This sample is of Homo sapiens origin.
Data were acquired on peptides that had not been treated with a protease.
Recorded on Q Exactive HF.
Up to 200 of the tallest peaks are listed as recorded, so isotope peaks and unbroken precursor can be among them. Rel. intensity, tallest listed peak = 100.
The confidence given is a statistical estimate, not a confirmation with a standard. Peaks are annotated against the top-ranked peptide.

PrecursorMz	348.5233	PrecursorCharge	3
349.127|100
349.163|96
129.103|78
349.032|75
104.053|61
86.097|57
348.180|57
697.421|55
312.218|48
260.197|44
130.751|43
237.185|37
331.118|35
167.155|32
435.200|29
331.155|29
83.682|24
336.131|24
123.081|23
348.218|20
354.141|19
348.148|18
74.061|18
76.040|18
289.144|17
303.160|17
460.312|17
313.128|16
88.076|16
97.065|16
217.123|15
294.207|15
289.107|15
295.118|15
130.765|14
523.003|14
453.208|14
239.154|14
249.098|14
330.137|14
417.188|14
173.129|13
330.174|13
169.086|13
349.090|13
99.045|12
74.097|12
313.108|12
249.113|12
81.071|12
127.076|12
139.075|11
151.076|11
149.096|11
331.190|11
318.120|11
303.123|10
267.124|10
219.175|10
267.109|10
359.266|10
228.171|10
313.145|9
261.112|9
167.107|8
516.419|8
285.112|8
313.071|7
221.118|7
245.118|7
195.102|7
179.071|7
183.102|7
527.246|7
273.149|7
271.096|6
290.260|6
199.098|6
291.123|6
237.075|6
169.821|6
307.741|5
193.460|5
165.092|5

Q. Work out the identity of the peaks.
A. T immonium (74.061); L/I immonium (86.097); M immonium (104.053); b2-H2O (249.098); y2 (260.197); b2 (267.109); b3-H2O (336.131); b3 (354.141); y3 (359.266); b4-H2O (435.200); b4 (453.208); y4 (460.312)

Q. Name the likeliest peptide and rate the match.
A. {"EHSVMTVKL": "99%"}

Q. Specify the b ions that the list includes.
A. b2, b3 and b4.

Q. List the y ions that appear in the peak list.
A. y2, y3 and y4.

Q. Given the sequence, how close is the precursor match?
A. The calculated m/z is 348.5233, so the error is 0.0 ppm.

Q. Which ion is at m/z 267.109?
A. The ion observed at m/z 267.109 is b2. It represents the first 2 residues (EH), charge 1+.